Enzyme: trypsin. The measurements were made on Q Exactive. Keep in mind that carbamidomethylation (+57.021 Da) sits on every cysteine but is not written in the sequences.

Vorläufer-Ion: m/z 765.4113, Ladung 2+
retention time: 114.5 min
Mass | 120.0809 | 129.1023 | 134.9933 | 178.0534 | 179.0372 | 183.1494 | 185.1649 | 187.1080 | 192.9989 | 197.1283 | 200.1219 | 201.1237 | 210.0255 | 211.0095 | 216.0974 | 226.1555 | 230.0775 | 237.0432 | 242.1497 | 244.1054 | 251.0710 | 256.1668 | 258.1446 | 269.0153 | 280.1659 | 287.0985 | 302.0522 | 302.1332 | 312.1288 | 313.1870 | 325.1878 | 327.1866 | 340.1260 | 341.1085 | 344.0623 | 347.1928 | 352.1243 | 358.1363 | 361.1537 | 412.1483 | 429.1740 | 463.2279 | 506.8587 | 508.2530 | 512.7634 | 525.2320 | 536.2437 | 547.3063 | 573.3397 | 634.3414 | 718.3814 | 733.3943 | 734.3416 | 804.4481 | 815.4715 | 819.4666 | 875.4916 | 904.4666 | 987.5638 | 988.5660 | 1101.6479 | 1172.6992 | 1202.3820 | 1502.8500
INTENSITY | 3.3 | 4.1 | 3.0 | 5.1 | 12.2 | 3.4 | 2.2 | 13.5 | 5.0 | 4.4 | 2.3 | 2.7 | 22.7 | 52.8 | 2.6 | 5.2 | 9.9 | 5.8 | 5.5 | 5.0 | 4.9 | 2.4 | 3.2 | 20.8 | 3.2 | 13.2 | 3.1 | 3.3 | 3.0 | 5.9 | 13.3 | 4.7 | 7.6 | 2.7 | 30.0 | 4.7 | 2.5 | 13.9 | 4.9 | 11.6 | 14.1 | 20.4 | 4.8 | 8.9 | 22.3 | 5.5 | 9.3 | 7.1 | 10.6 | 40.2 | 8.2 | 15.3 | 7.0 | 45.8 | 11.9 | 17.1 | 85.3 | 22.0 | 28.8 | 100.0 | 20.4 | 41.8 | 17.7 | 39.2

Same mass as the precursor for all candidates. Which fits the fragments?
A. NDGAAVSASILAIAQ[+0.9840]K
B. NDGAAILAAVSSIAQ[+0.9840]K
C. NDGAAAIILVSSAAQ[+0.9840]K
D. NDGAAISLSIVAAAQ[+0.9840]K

Selected: B, NDGAAILAAVSSIAQ[+0.9840]K. Number of matched b and y ions: 7 for A, 12 for B, 8 for C and 8 for D.

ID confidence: firm, 98%
Fragment ions:
ion	m/z
y1-H2O	129.1023
internal VS	187.1080
internal SI	201.1237
b2	230.0775
internal AAV	242.1497
internal AAI	256.1668
y2-H2O	258.1446
b3	287.0985
internal GAAI	313.1870
b4-H2O	340.1260
b4-NH3	341.1085
y3	347.1928
b4	358.1363
b5-NH3	412.1483
b5	429.1740
b6-NH3	525.2320
y5	547.3063
y6	634.3414
y8	804.4481
y9	875.4916
y10	988.5660
y11	1101.6479
y12	1172.6992